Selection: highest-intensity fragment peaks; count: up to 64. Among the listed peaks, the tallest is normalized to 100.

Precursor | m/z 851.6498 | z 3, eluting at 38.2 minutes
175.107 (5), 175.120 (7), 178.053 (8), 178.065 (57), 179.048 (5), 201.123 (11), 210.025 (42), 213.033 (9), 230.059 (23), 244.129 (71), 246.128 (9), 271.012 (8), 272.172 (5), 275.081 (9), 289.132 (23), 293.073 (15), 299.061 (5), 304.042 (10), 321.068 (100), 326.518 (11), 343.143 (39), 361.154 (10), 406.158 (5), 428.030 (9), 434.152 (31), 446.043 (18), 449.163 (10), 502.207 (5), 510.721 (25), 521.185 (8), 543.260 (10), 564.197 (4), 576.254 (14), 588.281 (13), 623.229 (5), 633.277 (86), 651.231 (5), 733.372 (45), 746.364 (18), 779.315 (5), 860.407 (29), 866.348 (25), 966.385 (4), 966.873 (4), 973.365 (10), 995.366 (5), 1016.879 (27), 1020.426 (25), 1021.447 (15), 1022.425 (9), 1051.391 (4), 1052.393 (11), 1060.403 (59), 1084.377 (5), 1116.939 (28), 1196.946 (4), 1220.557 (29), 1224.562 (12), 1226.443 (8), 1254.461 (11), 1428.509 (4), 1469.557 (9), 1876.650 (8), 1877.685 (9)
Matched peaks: {"y2": 244.129, "a2": 293.073, "b2": 321.068, "int. C(+57.02)IS-H2O": 343.143, "int. C(+57.02)IS": 361.154, "a3": 406.158, "b3": 434.152, "int. C(+57.02)C(+57.02)K": 449.163, "b4": 521.185, "int. SC(+57.02)C(+57.02)R": 564.197, "y6": 779.315, "y7": 866.348, "y15 2+": 973.365, "y16 2+": 1016.879, "y17-H2O 2+": 1051.391, "y17 2+": 1060.403, "b8": 1084.377, "y18 2+": 1116.939, "y19 2+": 1196.946, "y12": 1469.557}
Leading candidate: C(+57.02)C(+57.02)ISSC(+57.02)C(+57.02)RPSC(+57.02)C(+57.02)VSSC(+57.02)C(+57.02)KPQ (confidence 0.99)
Mods: carbamidomethylation on C1, carbamidomethylation on C2, carbamidomethylation on C6, carbamidomethylation on C7, carbamidomethylation on C11, carbamidomethylation on C12, carbamidomethylation on C16 and carbamidomethylation on C17
Elemental formula: C93H157N33O35S8
Monoisotopic mass: 2551.9286 Da
Backbone bonds with an ion: 9 of 19
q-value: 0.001
Precursor neutral mass: 2551.928 Da

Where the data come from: Species sampled: Homo sapiens. Single hairs solubilised by ultrasonication in DTT/ammonium bicarbonate/sodium dodecanoate, alkylated, detergent removed by ethyl acetate extraction, spin-filter concentrated, trypsin digested; nano-LC C18 107-min gradient, Q Exactive Plus, positive mode, data-dependent top-10 HCD. The sample: material: hair. The digest was prepared with trypsin. Fragmentation method: HCD.